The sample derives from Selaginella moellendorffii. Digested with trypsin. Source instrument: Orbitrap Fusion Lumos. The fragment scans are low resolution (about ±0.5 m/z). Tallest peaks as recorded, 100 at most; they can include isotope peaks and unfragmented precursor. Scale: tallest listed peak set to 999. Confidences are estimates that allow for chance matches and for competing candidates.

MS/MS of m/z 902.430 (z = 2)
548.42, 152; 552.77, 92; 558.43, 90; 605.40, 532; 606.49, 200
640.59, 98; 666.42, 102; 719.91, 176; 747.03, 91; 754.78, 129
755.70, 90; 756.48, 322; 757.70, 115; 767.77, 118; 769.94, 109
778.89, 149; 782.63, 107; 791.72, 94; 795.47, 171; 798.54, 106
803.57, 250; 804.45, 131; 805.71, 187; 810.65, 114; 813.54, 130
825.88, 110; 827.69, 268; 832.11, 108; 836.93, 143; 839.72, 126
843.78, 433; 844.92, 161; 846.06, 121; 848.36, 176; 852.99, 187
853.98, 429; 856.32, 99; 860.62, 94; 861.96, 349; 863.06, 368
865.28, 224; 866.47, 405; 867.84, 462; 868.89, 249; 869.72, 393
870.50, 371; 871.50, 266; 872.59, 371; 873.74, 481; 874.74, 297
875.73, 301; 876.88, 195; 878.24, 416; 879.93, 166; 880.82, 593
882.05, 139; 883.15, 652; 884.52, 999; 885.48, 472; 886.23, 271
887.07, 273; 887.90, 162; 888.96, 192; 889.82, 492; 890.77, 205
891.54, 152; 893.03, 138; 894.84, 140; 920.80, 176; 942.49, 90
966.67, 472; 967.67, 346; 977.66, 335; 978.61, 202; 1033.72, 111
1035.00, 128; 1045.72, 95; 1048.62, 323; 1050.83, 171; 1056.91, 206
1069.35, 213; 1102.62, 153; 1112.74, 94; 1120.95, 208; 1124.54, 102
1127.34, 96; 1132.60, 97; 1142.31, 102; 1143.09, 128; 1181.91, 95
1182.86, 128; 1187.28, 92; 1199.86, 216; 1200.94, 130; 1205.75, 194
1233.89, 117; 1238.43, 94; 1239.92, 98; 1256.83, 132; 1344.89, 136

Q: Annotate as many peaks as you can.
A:
  548.42 y5+
  605.40 y6+
  977.66 y10+
  1048.62 y11+
  803.57 y17++
  756.48 b8+
  884.52 b10+
  1102.62 y12-NH3+
  606.49 y6+ isotope
  885.48 b10+ isotope
  978.61 y10+ isotope

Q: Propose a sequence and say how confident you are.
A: VVVSDANAAGDSIGSGNDR
P(correct): 0.99
Lower-ranked matches: none in contention

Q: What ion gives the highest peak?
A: mz=884.52; ion=b10+; description=the first 10 residues (VVVSDANAAG), charge 1+

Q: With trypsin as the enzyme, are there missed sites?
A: The peptide contains none.

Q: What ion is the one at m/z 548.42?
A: It is y5+ at m/z 548.42: the last 5 residues (SGNDR), charge 1+.